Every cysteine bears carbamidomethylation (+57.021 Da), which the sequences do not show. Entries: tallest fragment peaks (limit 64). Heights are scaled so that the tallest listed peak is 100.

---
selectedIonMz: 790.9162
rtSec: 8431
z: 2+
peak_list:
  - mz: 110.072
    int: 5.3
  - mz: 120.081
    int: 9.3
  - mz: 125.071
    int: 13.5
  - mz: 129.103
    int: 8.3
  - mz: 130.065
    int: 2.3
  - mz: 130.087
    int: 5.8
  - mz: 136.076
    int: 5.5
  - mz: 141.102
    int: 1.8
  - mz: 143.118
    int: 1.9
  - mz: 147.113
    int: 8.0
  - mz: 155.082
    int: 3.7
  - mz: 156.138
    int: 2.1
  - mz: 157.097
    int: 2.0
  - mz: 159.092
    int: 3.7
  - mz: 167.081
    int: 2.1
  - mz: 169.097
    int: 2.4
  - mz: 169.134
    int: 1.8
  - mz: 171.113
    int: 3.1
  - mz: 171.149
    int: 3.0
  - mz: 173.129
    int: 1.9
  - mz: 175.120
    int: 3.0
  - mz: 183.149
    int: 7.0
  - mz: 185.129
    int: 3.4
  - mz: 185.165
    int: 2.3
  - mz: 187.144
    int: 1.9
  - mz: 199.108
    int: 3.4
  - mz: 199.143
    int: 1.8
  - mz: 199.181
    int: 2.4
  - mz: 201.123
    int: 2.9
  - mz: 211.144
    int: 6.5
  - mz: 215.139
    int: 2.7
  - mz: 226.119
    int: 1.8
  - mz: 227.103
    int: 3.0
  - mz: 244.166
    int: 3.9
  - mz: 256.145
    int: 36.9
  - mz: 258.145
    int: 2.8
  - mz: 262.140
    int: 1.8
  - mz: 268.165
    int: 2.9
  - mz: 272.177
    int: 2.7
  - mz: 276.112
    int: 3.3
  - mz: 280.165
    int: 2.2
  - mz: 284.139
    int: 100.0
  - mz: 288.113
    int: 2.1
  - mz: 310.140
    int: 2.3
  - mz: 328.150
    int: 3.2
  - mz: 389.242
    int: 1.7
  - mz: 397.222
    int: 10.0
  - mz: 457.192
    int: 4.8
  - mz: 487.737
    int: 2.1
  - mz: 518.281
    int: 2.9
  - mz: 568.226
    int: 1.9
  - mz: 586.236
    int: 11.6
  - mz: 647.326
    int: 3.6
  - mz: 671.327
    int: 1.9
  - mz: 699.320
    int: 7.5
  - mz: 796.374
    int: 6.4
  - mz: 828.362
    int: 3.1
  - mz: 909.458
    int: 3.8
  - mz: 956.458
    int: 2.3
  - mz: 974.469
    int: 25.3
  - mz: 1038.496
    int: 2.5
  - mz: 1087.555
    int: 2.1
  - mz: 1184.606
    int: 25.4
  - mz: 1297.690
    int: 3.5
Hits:
1. PWIPIPTEEEIEK | secure
Monoisotopic mass: 1579.8134 Da; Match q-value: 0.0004; Order not fixed by the main ion series: P1-W2, P6-E8, I11-E12
Peak labels: {"y1-H2O": 129.10, "y1-NH3": 130.09, "y1": 147.11, "immonium W": 159.09, "int. PT-CO": 171.11, "int. IP-CO": 183.15, "int. PT": 199.11, "int. IP": 211.14, "a2": 256.15, "y2-H2O": 258.15, "b2": 284.14, "int. PTE-H2O": 310.14, "int. PTE": 328.15, "y3": 389.24, "b3": 397.22, "int. PTEE": 457.19, "y8 2+": 487.74, "y4": 518.28, "int. PTEEE": 586.24, "y5": 647.33, "int. PTEEEI": 699.32, "y8-H2O": 956.46, "y8": 974.47, "y9": 1087.56, "y10": 1184.61, "y11": 1297.69}

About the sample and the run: The study's record names Caenorhabditis elegans and Homo sapiens. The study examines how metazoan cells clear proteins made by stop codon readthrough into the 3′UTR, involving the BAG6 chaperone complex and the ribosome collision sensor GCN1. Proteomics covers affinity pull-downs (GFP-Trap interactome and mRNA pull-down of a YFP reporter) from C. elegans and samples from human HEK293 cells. The digesting enzyme was trypsin. Acquisition: HCD on Q Exactive HF.